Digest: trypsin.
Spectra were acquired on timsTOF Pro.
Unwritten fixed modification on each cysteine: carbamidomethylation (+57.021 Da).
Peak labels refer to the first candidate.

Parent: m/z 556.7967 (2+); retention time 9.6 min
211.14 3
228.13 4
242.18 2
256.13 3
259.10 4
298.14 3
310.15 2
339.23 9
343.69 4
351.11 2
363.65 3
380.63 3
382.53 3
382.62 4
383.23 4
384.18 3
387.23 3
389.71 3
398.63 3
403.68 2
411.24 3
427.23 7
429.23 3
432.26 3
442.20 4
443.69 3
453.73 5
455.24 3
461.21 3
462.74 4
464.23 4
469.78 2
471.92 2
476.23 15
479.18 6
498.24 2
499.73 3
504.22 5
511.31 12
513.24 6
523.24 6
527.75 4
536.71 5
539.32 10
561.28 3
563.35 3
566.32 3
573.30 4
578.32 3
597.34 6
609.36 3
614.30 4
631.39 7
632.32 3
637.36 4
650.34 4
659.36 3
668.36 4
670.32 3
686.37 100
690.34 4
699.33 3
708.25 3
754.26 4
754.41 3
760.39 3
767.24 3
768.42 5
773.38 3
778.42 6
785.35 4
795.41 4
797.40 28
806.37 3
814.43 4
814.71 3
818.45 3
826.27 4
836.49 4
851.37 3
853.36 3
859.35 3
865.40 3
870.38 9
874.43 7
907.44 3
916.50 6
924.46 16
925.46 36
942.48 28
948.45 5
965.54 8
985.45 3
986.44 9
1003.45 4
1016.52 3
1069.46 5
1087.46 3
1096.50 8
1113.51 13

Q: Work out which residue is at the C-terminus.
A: E, glutamate.

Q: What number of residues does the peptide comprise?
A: Its length is 10 residues.

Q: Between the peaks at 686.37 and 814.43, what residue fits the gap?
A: The gap is 128.06, which matches glutamine (Q), residue mass 128.06.

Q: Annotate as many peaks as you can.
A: 476.23 (y4), 686.37 (y6), 343.69 (y6^2), 814.43 (y7), 942.48 (y8), 427.23 (b4), 637.36 (b6), 383.23 (b7^2), 836.49 (b8), 965.54 (b9), 668.36 (y6-H2O), 797.40 (y7-NH3), 924.46 (y8-H2O), 925.46 (y8-NH3), 462.74 (y8-H2O^2), 211.14 (int(PI)), 228.13 (int(VQ)), 242.18 (int(IK)), 539.32 (int(PIKAE))

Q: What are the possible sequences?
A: AVQQPIKAEE
How sure: almost certain

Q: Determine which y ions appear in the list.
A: y4, y6, y7 and y8.

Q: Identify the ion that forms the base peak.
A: m/z 686.37 is assigned as y6, that is, the last 6 residues (PIKAEE), charge 1+.